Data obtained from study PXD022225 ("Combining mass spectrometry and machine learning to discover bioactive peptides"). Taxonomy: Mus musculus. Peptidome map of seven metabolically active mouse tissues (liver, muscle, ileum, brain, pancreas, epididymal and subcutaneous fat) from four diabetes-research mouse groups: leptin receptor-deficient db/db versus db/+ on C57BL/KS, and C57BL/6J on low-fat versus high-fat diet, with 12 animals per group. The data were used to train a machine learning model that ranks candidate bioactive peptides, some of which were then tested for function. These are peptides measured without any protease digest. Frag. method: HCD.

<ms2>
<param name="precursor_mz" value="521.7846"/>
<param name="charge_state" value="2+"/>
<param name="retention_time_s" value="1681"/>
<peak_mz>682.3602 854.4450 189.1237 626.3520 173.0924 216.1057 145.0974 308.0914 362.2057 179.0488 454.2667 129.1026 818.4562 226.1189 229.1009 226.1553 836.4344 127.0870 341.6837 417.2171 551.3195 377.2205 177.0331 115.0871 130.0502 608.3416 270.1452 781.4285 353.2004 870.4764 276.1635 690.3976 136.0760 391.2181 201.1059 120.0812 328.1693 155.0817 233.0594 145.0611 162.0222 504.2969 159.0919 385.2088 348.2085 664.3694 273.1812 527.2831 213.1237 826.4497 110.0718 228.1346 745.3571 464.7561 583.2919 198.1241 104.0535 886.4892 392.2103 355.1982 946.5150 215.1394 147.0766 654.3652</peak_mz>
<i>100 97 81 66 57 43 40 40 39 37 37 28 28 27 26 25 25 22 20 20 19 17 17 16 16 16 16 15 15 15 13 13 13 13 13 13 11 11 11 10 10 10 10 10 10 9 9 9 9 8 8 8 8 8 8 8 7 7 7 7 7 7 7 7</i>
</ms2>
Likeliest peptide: ATPKEVPMVA
Confidence: almost certain, 99%
Modified residues: none
Theoretical neutral mass: 1041.5529 Da
Share of listed intensity explained: 52%
Bonds covered: 6 of 9
Taxon: Mus musculus
Precursor neutral mass: 1041.555 Da
Residues whose order the peaks leave open: A1-T2, K4-E5, V9-A10
Peak assignments:
- y2, 189.1237
- y4, 417.2171
- y8, 870.4764
- b2, 173.0924
- b3, 270.1452
- b5, 527.2831
- b6, 626.3520
- b7(2+), 362.2057
- b8, 854.4450
- b2-H2O, 155.0817
- b6-H2O, 608.3416
- b7-H2O(2+), 353.2004
- b8-H2O, 836.4344
- a2, 145.0974
- a8, 826.4497
- internal VPM, 328.1693
- internal PKE, 355.1982
- internal PKEV, 454.2667
- internal PKEVP, 551.3195
- internal PKEVPM, 682.3602
- imm. M, 104.0535